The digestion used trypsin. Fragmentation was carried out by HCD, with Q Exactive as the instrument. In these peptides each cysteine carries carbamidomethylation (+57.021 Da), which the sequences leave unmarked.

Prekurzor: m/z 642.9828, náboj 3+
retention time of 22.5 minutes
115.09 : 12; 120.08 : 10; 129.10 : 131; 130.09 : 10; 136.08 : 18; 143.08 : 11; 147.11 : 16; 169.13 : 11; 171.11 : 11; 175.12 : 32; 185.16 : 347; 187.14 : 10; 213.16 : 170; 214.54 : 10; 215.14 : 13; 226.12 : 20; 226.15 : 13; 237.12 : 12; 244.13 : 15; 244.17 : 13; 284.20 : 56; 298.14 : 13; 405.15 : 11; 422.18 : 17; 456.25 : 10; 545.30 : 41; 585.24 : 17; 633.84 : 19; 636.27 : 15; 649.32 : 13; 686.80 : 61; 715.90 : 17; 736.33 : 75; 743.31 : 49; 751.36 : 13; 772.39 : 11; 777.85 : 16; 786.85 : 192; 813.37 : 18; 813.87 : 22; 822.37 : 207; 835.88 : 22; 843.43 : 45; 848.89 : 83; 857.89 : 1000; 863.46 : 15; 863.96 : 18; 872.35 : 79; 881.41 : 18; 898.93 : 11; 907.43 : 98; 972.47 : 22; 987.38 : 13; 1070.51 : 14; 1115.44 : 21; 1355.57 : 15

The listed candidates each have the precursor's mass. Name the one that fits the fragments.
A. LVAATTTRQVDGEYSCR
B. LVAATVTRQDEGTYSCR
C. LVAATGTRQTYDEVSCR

B
Matched b and y fragment ions: 10 for A, 16 for B and 9 for C.

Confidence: near certain, 99%
Peak assignments:
115.09: internal AA-28
136.08: imm(Y)
143.08: internal AA
171.11: internal VA
175.12: y_1
185.16: a_2
213.16: b_2
226.12: internal AAT-18
244.13: internal AAT
284.20: b_3
405.15: y_3-17
422.18: y_3
585.24: y_4
636.27: y_10^2
686.80: y_11^2
736.33: y_12^2
743.31: y_6
777.85: y_13-18^2
786.85: y_13^2
813.37: y_14-18^2
813.87: y_14-17^2
822.37: y_14^2
848.89: y_15-18^2
857.89: y_15^2
872.35: y_7
907.43: y_16^2
987.38: y_8
1115.44: y_9
1355.57: y_11-17